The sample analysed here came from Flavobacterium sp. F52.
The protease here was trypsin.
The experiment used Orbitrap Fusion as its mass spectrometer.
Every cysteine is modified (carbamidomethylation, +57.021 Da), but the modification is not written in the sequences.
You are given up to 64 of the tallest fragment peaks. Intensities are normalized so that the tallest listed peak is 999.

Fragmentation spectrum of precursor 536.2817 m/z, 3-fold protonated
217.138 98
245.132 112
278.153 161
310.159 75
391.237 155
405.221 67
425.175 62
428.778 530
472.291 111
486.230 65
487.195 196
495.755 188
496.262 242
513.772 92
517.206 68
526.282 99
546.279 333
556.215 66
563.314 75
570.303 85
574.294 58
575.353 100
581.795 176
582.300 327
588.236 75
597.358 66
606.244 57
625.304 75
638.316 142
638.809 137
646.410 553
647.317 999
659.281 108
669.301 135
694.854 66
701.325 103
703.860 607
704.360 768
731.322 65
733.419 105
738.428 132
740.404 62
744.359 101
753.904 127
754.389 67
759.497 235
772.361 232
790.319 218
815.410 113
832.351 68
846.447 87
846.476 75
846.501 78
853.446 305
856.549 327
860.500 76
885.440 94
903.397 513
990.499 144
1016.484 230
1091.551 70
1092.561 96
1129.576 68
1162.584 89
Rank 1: TVIMATHDYALLMK
P(correct): 98%
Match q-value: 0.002 | Residues the ladder does not order: T1-V2, A10-L11, M13-K14
Assigned peaks: 647.317 y11(2+), 704.360 y12(2+) iso1, 703.860 y12(2+), 546.279 y9(2+), 853.446 y7, 495.755 y8(2+), 581.795 y10(2+), 278.153 y2, 391.237 y3, 990.499 y8, 638.316 y11-H2O(2+), 638.809 y11-NH3(2+), 738.428 y6, 575.353 y5, 1162.584 y10, 1091.551 y9, 754.389 b7, 694.854 y12-H2O(2+), 425.175 internal ATHD